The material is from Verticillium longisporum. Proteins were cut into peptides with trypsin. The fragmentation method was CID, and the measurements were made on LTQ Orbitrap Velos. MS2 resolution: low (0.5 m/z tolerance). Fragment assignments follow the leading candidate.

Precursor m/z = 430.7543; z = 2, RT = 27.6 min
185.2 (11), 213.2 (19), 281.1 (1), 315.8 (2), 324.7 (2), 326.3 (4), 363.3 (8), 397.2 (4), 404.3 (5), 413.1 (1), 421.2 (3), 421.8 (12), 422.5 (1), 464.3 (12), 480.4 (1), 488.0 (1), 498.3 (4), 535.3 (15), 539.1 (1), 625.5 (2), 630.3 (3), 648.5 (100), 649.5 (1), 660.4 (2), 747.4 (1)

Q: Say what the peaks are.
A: y3 at 363.3, y4 at 464.3, y5 at 535.3, y6 at 648.5, y6++ at 324.7, b2 at 213.2, b3 at 326.3, b4 at 397.2, b5 at 498.3, y6-H2O at 630.3, y6-H2O++ at 315.8, a2 at 185.2, precursor-H2O++ at 421.8, y6 iso1 at 649.5

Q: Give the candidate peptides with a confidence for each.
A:
- IVLATGMR (99%)

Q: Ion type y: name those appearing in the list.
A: y3, y4, y5 and y6.